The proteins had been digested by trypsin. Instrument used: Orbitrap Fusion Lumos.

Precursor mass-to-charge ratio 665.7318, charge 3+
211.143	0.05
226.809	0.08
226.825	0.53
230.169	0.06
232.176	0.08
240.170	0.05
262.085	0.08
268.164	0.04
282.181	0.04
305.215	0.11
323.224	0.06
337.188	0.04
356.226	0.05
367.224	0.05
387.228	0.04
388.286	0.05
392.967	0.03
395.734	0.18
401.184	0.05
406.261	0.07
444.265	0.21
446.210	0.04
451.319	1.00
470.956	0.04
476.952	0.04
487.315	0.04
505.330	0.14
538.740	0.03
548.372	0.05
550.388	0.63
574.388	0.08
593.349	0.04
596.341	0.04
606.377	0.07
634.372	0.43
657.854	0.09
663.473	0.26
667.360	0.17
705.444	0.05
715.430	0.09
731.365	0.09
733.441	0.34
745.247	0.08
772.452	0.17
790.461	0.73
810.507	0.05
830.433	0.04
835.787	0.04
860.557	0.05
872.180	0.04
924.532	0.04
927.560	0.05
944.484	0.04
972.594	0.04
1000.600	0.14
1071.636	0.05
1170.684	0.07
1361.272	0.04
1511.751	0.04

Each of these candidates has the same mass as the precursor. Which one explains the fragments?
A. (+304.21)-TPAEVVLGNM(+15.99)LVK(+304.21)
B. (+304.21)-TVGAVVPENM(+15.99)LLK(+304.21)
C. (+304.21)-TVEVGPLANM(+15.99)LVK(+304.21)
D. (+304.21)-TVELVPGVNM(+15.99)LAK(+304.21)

Option: C; peptide: (+304.21)-TVEVGPLANM(+15.99)LVK(+304.21). Matched b and y ions by option: 6 for A, 3 for B, 11 for C and 5 for D.

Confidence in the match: firm
Explained peaks:
- internal PL, 211.14
- internal NM(+15.99), 262.09
- internal GPL, 268.16
- internal PLA, 282.18
- tag ion, 305.22
- b1+, 406.26
- internal LANM(+15.99), 446.21
- y1+, 451.32
- b2-H2O+, 487.32
- b2+, 505.33
- y2+, 550.39
- a3+, 606.38
- b3+, 634.37
- y3+, 663.47
- a4+, 705.44
- b4-H2O+, 715.43
- b4+, 733.44
- b5-H2O+, 772.45
- b5+, 790.46
- y4+, 810.51
- y5-CH4SO+, 860.56
- b7+, 1000.60
- b8+, 1071.64